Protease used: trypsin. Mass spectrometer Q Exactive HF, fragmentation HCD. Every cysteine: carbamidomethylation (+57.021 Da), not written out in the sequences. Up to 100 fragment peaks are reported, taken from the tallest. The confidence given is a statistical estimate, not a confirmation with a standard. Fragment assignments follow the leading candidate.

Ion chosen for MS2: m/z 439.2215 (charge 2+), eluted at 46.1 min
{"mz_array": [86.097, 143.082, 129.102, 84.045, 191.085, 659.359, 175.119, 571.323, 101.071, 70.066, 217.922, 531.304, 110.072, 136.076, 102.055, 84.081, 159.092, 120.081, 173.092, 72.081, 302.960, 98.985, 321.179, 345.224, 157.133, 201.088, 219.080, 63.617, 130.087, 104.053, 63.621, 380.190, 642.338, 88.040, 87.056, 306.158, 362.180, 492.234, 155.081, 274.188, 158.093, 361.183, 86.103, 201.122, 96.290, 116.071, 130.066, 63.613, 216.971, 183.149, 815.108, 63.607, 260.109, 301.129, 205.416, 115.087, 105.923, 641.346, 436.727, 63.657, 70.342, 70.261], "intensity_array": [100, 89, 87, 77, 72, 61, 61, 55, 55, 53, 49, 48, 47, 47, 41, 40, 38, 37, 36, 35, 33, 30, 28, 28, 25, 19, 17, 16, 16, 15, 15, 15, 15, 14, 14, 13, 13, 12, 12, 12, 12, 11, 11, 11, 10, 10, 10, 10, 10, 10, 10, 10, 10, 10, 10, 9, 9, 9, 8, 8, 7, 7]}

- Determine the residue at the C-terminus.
  Arginine (R).

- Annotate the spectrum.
  72.081 → imm. V
84.045 → imm. Q-17
101.071 → imm. Q
104.053 → imm. M
158.093 → y1-17
159.092 → imm. W
175.119 → y1
191.085 → a2
219.080 → b2
274.188 → y2
345.224 → y3
531.304 → y4
642.338 → y5-17
659.359 → y5

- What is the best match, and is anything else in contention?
  SMQWAVR (confidence 99%)

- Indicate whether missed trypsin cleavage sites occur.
  There are none.

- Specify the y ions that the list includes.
  y1, y2, y3, y4 and y5.